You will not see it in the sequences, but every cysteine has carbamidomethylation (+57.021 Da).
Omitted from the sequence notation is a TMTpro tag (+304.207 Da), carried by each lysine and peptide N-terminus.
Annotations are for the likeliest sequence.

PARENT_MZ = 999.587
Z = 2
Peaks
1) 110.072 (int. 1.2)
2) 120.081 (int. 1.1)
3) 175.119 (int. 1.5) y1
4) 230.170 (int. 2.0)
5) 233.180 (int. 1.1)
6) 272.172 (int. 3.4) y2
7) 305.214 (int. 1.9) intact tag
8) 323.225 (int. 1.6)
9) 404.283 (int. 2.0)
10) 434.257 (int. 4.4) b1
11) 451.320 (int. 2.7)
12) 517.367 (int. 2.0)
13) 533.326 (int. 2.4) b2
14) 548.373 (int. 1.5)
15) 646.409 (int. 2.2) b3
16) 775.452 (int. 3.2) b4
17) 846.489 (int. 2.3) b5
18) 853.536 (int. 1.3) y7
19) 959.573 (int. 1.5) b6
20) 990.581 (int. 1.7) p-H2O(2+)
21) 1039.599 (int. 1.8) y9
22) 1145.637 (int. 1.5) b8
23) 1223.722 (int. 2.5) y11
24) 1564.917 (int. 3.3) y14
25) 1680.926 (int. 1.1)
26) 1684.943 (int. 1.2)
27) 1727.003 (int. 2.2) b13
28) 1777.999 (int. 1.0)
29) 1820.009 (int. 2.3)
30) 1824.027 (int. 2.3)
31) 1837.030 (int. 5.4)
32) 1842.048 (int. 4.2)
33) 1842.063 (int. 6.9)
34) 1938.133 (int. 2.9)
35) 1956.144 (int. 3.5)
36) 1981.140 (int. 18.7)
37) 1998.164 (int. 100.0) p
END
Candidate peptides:
1) EVLEALGEVLVNRPR [99%]
Calculated monoisotopic mass: 1997.1594 Da | Bond coverage: 9 of 14 | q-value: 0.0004 | Species: Python bivittatus | Order not fixed by the main ion series: G7-E8, V9-R13

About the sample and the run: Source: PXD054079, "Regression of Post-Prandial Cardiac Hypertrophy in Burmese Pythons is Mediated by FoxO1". Species of origin: Python bivittatus. Ventricle lysed in SDS buffer, reduced/alkylated, SP3 digestion with Lys-C/trypsin, TMTpro 16-plex labelling, high-pH reversed-phase fractionation into 12 fractions, nano C18 LC on Q Exactive HF-X, HCD MS2 data-dependent top-15. Sample conditions: material: heart ventricle tissue; mixed: pooled feeding timepoints (TMT multiplex). Protease for the digest: trypsin. Run on Q Exactive HF-X. Note that fragments of known charge are reported as if singly charged.